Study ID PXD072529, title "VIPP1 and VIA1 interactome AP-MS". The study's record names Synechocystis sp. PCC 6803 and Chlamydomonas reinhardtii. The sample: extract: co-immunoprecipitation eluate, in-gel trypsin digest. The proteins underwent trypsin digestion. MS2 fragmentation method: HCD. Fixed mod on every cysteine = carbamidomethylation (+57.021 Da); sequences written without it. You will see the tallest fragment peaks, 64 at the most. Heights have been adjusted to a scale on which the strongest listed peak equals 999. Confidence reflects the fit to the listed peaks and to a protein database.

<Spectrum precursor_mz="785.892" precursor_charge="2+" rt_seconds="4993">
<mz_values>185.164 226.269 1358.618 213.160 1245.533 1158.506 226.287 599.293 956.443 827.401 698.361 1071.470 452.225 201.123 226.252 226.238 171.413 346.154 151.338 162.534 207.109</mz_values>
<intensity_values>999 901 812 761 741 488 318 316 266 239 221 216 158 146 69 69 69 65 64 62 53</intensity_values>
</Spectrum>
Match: LVLSSDEEVFGGYR
Est. probability: 65%
Next best: IVLSSDEEVFGGYR - 30%
These differ only by I and L, which have the same mass.
Fragment assignments (first sequence):
ion	m/z
y4+	452.225
y5+	599.293
y6+	698.361
y7+	827.401
y8+	956.443
y9+	1071.470
y10+	1158.506
y11+	1245.533
y12+	1358.618
b2+	213.160
a2+	185.164
int LS	201.123